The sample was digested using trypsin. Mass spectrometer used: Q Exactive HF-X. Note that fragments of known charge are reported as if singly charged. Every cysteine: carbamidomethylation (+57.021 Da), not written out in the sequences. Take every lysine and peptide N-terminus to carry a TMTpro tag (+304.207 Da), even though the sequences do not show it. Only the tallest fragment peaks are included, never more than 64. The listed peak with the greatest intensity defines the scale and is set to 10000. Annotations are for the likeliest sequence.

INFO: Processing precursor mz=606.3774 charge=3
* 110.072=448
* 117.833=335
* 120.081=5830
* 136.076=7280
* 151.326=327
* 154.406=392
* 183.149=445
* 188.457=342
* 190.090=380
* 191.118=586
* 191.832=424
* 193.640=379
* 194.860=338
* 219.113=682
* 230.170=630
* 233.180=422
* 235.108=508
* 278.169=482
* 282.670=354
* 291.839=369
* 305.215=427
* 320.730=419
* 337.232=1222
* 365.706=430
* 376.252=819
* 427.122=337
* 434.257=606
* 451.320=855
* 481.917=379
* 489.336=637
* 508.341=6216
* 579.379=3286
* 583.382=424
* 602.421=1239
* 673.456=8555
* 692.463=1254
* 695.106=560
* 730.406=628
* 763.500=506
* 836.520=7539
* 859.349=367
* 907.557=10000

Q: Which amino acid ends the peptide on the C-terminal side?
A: It is lysine (K).

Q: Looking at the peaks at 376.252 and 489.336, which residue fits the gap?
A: The spacing comes out at 113.084. That corresponds to leucine or isoleucine (L/I), residue mass 113.084.

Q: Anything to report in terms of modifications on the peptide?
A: The answer is no.

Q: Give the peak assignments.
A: 451.320: y1 +K, 508.341: y2 +G, 579.379: y3 +A, 692.463: y4 +L, 763.500: y5 +A, 376.252: b1 +A, 489.336: b2 +L, 602.421: b3 +L, 673.456: b4 +A, 836.520: b5 +Y, 907.557: b6 +A, 191.118: internal AF-CO, 219.113: internal AF, 235.108: internal AY, 120.081: imm(F), 136.076: imm(Y), 305.215: cleaved tag

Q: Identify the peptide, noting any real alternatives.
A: ALLAYAFALAGK - high, 99%

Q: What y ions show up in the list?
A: y1, y2, y3, y4 and y5.

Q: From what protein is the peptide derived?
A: Alpha-2-macroglobulin-like (LOC103049361, A0A9F5IN91), residues 1167 to 1178.

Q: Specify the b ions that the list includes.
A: b1, b2, b3, b4, b5 and b6.

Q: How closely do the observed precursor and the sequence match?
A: The calculated m/z comes out at 606.3775, for an error of -0.2 ppm.